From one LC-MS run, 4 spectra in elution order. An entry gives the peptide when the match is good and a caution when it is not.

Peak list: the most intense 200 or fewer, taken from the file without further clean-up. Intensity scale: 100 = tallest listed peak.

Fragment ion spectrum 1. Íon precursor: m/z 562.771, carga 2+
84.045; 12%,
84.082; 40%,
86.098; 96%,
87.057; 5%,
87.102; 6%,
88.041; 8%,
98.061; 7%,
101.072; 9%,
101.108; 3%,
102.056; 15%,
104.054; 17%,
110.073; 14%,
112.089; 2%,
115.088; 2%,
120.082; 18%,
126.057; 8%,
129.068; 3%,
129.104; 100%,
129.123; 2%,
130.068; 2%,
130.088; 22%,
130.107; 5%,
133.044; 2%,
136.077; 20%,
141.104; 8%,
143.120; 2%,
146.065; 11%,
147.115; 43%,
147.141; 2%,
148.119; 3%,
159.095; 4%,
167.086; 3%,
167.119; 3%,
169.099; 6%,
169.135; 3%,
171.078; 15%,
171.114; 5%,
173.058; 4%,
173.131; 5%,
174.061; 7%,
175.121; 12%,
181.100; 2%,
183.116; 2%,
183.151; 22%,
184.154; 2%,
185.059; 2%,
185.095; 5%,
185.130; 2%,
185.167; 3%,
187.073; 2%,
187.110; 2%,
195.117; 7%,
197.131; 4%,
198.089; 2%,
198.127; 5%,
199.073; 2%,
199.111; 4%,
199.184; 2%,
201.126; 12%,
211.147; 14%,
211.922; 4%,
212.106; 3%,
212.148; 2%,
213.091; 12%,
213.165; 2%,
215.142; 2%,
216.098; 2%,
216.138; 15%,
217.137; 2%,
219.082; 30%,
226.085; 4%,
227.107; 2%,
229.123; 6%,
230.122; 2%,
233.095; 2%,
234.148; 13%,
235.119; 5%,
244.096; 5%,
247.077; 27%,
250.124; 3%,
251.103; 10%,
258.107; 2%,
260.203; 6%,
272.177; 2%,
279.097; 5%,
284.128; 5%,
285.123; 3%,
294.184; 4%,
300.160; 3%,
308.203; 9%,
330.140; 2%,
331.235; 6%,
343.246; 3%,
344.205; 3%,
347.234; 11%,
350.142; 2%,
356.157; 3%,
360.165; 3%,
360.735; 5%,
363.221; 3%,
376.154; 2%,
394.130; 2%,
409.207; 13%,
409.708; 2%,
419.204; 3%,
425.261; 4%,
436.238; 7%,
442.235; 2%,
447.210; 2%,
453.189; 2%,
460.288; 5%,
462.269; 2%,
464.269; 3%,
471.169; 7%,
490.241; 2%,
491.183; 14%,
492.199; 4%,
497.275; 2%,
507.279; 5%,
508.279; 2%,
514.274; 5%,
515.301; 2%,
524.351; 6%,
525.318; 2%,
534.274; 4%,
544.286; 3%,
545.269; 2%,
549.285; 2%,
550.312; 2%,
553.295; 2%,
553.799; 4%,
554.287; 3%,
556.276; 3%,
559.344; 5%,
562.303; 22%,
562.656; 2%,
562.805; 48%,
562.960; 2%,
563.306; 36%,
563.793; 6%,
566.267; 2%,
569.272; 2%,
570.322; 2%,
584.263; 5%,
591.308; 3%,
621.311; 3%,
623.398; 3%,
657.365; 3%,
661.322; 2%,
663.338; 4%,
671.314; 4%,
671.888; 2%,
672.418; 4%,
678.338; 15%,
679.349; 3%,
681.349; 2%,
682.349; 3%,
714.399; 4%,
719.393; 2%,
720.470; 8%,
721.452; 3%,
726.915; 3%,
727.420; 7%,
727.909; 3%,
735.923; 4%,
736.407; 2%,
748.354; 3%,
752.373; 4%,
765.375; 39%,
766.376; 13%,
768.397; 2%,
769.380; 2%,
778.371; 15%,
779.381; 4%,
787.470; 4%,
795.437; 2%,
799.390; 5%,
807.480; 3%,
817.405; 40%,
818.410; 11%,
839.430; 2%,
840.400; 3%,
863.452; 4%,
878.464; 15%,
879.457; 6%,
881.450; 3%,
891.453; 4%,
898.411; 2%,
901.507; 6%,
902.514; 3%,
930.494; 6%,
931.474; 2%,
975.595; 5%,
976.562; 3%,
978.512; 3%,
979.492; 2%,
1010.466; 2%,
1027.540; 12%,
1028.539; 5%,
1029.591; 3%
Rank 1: DMLSGNAGGFR
Reliability: 70%
Fragment annotation: imm(L/I) at 86.10, y8 at 765.38, a2 at 219.08, b2 at 247.08, imm(F) at 120.08, imm(M) at 104.05, y9 at 878.46, y7 at 678.34, y8 13C at 766.38, y1 at 175.12, a1 at 88.04, y4 at 436.24, imm(L/I) 13C at 87.10, imm(N) at 87.06, y5 at 507.28, b3 at 360.17, y8-NH3 at 748.35, y4-NH3 at 419.20, y6 at 621.31, imm(R-NH3) at 112.09, y7-NH3 at 661.32, y5-NH3 at 490.24, y5 13C at 508.28

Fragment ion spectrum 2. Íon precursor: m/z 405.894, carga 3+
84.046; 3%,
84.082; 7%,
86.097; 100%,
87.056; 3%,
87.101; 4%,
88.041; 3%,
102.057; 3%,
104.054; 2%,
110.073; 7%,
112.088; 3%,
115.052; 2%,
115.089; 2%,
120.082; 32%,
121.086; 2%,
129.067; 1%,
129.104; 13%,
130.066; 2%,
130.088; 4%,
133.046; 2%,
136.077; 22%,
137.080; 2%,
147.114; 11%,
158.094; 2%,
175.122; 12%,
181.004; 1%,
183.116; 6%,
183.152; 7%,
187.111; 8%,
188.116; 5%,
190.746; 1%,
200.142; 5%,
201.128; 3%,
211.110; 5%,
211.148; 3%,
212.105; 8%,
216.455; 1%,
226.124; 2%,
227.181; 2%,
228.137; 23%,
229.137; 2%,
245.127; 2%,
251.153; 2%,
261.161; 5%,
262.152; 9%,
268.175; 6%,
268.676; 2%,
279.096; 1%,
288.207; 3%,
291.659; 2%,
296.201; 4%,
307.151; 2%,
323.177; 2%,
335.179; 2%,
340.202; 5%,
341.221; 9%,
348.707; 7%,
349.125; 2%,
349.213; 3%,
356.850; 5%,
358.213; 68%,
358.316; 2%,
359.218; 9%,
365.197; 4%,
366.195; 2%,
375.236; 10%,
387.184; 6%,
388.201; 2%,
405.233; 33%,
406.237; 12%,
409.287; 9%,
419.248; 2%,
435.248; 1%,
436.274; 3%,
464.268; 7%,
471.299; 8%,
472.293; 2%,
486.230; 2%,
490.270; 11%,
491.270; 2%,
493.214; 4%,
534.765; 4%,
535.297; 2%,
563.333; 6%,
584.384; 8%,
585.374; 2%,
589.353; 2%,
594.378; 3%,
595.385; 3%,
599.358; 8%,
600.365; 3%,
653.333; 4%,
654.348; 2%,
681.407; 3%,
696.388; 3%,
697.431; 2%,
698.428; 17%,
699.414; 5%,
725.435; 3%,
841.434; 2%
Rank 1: GGIHVVYDLSR
Reliability: 99%
Theoretical neutral mass: 1214.6408 Da
Peptide ends: one end was not made by the enzyme
Fragment annotation: imm(L/I) at 86.10, y3-NH3 at 358.21, b3 at 228.14, imm(Y) at 136.08, y1 at 175.12, y4 at 490.27, y3 at 375.24, y3-NH3 13C at 359.22, y2 at 262.15, imm(H) at 110.07, b5 at 464.27, b6 at 563.33, internal LS-H2O at 183.12, a3 at 200.14, imm(L/I) 13C at 87.10, y5 at 653.33, b4 at 365.20, imm(R-NH3) at 112.09, internal LS at 201.13, imm(D) at 88.04, a2 at 87.06, a5 at 436.27, y4 13C at 491.27, internal IH at 251.15, y2-NH3 at 245.13, b8 at 841.43, b2 at 115.05, y1-NH3 at 158.09, imm(Y) 13C at 137.08

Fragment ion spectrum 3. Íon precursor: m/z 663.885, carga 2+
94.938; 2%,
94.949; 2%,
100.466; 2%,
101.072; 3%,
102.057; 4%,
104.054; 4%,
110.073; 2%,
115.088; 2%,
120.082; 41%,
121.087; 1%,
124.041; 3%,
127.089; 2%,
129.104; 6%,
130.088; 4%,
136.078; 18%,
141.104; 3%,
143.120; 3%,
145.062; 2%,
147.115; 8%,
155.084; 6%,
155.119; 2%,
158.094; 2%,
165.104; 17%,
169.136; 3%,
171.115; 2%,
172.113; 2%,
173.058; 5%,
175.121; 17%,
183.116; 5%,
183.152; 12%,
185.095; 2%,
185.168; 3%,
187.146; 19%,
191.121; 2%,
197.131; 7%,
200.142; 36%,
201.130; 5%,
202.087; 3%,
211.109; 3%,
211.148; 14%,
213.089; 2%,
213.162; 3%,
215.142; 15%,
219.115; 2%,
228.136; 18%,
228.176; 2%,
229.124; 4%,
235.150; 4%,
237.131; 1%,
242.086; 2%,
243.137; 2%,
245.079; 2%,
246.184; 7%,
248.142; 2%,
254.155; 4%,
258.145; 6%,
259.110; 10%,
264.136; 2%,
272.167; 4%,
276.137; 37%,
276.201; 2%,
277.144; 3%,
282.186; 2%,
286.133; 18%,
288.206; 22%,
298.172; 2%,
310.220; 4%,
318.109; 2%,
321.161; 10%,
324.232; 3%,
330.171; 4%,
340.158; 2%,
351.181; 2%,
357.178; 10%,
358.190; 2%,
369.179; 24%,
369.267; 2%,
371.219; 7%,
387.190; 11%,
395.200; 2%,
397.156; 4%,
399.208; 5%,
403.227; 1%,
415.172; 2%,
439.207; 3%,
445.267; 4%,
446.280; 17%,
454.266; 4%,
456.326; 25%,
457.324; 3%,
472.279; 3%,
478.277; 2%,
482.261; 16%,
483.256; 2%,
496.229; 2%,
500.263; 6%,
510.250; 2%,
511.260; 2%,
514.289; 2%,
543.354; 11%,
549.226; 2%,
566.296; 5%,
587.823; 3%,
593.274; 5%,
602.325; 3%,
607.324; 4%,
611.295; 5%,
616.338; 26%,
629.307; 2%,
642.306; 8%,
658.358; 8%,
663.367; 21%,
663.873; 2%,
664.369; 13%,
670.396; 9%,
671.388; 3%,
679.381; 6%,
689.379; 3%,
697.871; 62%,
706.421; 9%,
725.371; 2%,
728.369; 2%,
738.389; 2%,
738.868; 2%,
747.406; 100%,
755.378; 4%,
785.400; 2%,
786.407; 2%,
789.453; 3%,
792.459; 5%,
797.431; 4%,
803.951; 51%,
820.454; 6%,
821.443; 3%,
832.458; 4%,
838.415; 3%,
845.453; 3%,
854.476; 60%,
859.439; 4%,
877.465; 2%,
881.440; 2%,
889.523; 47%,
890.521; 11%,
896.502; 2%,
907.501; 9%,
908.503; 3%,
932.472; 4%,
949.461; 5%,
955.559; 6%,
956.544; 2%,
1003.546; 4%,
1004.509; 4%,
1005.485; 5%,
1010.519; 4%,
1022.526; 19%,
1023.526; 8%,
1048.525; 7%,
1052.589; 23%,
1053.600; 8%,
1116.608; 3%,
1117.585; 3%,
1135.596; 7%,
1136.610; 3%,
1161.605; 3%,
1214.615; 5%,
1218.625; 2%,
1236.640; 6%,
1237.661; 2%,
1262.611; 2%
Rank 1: IPLAFDPTSIPR
Reliability: 30%
Fragment annotation: imm(F) at 120.08, y1 at 175.12, b2 at 211.15, a2 at 183.15, y6 at 670.40, y8 at 932.47, y2 at 272.17, y11^2+ at 607.32, y10 at 1116.61, y4 at 472.28, b3 at 324.23, y7 at 785.40, y1-NH3 at 158.09, prec^2+ at 663.87, imm(F) 13C at 121.09

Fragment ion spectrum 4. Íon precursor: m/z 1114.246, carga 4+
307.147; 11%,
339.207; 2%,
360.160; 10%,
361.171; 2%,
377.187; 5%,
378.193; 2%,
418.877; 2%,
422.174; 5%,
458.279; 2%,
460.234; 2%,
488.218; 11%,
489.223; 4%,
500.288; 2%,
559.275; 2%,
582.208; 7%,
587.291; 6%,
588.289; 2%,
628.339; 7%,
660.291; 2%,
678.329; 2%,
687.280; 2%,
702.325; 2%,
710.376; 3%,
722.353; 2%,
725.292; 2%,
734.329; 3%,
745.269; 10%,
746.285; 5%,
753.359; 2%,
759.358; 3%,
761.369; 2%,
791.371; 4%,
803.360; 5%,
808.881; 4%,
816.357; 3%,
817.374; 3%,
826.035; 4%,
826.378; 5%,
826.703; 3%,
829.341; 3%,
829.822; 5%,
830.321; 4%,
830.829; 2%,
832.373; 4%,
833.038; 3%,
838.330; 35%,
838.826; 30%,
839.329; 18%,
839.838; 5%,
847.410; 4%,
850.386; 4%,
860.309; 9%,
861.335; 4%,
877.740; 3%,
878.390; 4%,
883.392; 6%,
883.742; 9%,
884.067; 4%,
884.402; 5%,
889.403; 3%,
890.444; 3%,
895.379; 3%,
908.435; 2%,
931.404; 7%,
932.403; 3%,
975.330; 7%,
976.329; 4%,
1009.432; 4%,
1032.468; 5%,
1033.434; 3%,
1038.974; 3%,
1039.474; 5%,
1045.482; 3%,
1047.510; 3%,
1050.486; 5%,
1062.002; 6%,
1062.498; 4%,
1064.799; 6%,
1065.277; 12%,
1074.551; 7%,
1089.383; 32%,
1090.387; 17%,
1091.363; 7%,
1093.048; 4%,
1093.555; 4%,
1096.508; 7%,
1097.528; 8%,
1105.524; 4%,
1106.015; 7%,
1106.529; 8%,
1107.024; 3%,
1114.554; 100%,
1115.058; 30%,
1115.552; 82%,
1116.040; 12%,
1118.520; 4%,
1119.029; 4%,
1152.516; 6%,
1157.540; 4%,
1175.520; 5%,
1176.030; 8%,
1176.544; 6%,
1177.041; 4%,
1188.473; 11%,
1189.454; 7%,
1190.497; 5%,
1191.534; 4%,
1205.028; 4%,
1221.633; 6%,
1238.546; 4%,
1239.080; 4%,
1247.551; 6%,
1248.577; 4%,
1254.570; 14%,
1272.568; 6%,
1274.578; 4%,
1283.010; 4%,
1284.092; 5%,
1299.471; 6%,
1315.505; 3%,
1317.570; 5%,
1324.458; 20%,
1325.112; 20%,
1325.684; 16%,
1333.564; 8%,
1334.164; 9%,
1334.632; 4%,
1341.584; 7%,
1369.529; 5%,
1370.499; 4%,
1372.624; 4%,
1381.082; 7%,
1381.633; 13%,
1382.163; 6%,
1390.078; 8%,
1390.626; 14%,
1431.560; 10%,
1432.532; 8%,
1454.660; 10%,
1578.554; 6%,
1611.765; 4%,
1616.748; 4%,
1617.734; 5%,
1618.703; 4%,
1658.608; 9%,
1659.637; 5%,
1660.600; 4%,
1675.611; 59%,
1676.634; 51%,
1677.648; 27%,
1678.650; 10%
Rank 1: GVSLTN[Deamidated]HHFYDESKPFTC[Carbamidomethyl]LDGSATIPFDQVNDDYC[Carbamidomethyl]DC[Carbamidomethyl]K
Reliability: 80%
Fragment annotation: y13 at 1675.61, y13^2+ at 838.33, y8 at 1089.38, y13^2+ 13C at 838.83, b24-NH3^2+ at 1325.11, y13^2+ 13C2 at 839.33, y8 13C at 1090.39, b11-H2O at 1254.57, b25-NH3^2+ at 1381.63, y2 at 307.15, internal PFDQ at 488.22, internal PFD at 360.16, y5 at 745.27, y6 at 860.31, y13-NH3 at 1658.61, b20^2+ 13C at 1176.03, y4 at 582.21, y7 at 975.33, b22^2+ at 1247.55, y10-NH3 at 1299.47, b11 at 1272.57, y12 at 1578.55, y3 at 422.17, y13^2+ 13C3 at 839.84, b20^2+ at 1175.52, y13-NH3^2+ at 829.82, b22-H2O^2+ at 1238.55, b14 at 1616.75, b23-NH3^2+ at 1274.58, y13-NH3^2+ 13C at 830.32, internal PFDQ 13C at 489.22, b8 at 847.41, b14^2+ at 808.88, y7 13C at 976.33, b10 at 1157.54, b24^3+ at 889.40, y13-NH3^2+ 13C2 at 830.83, b4-H2O at 339.21

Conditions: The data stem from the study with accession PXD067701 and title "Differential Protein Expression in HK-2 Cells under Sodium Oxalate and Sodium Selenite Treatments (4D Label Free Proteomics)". Sample origin: Homo sapiens. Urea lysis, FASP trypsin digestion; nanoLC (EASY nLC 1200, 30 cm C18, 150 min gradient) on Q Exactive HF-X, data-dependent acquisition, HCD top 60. Recorded for this sample: strain: HK-2; material: cells; treatment: sodium oxalate. Protein cleavage by trypsin. Frag. method: HCD.